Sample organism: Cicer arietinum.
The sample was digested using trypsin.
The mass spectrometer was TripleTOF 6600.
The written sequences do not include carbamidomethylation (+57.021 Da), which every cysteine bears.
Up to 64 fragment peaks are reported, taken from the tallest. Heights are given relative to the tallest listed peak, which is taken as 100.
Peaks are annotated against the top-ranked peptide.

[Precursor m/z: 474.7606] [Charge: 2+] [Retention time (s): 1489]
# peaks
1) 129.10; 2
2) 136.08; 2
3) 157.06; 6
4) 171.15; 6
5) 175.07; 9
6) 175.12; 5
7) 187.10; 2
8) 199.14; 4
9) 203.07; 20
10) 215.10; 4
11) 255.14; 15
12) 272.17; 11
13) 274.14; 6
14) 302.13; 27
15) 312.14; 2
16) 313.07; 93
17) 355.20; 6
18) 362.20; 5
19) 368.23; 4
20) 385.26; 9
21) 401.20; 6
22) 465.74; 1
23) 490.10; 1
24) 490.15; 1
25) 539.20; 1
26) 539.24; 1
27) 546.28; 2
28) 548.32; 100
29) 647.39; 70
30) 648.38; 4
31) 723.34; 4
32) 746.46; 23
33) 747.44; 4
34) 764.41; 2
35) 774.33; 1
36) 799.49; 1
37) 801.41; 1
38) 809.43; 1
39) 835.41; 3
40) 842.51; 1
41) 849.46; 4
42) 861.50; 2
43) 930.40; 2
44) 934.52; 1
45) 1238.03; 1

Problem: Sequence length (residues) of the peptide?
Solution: Its length is 8 residues.

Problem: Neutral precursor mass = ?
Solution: In daltons, 947.507, from (m/z − 1.00728) × 2.

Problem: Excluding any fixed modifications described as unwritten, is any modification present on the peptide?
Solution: The answer is no.

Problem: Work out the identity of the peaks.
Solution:
- 175.12: y1 +R
- 272.17: y2 +P
- 385.26: y3 +L
- 548.32: y4 +Y
- 647.39: y5 +V
- 746.46: y6 +V
- 203.07: b2 +SD
- 302.13: b3 +V
- 401.20: b4 +V
- 255.14: y2-NH3
- 368.23: y3-NH3
- 175.07: a2
- 274.14: a3
- 215.10: DV internal
- 136.08: imm Y

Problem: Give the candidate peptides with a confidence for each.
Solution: SDVVYLPR
Certainty: 99%

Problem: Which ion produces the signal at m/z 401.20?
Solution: m/z 401.20: b4, the first 4 residues (SDVV), charge 1+.

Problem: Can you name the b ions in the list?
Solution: b2, b3 and b4.